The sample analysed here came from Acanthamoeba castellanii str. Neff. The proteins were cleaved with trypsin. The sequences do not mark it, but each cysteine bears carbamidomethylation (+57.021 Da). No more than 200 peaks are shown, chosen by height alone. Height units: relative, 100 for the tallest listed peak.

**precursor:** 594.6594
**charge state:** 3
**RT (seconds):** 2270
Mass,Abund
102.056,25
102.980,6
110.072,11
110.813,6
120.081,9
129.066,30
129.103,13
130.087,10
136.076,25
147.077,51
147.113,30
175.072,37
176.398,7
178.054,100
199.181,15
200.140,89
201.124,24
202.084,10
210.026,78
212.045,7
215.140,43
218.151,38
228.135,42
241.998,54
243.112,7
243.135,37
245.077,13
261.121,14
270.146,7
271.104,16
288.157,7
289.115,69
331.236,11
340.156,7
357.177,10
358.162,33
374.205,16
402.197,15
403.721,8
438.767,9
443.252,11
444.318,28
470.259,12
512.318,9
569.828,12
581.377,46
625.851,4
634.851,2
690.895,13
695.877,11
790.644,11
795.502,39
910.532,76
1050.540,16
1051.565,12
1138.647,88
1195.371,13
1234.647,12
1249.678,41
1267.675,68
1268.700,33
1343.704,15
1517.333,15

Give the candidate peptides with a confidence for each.
* SSNILEDLDTLHLLAK, probability 0.99

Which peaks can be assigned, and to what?
imm. E: 102.056
imm. H: 110.072
y1-H2O: 129.103
y1-NH3: 130.087
a2: 147.077
y1: 147.113
b2: 175.072
y2-H2O: 200.140
y2-NH3: 201.124
int(SN): 202.084
int(TL): 215.140
y2: 218.151
int(NI): 228.135
int(LE): 243.135
int(ED): 245.077
a3: 261.121
b3-H2O: 271.104
b3: 289.115
y3: 331.236
int(LED): 358.162
a4: 374.205
b4: 402.197
int(LDTL): 443.252
y4: 444.318
int(NILE): 470.259
y9++: 512.318
y10++: 569.828
y5: 581.377
y12++: 690.895
y7: 795.502
y8: 910.532
y10: 1138.647
y11-H2O: 1249.678
y11: 1267.675

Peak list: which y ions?
y1, y2, y3, y4, y5, y7, y8, y9, y10, y11 and y12.